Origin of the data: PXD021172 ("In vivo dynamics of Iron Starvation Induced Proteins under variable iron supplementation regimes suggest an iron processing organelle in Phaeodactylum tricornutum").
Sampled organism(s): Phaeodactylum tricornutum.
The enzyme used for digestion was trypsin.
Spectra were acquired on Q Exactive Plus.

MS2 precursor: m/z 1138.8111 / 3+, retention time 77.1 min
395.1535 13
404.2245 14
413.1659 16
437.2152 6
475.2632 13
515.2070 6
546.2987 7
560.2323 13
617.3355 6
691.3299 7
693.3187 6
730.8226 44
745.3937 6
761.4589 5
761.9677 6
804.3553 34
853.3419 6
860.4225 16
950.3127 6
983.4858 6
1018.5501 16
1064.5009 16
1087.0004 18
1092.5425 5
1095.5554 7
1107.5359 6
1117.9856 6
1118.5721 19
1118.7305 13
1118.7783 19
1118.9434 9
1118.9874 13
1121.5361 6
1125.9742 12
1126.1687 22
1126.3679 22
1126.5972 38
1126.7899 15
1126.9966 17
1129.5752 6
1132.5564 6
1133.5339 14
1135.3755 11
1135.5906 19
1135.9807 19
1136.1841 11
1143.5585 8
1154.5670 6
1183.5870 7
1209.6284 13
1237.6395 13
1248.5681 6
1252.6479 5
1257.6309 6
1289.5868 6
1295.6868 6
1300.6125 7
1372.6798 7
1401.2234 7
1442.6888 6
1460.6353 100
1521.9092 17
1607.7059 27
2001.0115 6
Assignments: 404.2245 y4; 475.2632 y5; 546.2987 y6; 617.3355 y7; 745.3937 y8; 860.4225 y9; 1133.5339 y11; 1248.5681 y12; 1460.6353 y14; 730.8226 y14^2; 1607.7059 y15; 804.3553 y15^2; 693.3187 b6; 853.3419 b7
Call: FEPTFAC(cam)C(cam)DASC(cam)LTFFPDDC(cam)LDQAAAAGTR
Estimated confidence: high
PTMs: carbamidomethylation on C7, carbamidomethylation on C8, carbamidomethylation on C12 and carbamidomethylation on C20
Elemental formula: C145H212N38O50S4
Theoretical neutral mass: 3413.4097 Da
Mass error: +0.5 ppm
Matched intensity: 35%
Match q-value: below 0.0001
Order not fixed by the main ion series: F1-A6, C8-F15, P17-D18, C20-L21, A27-R30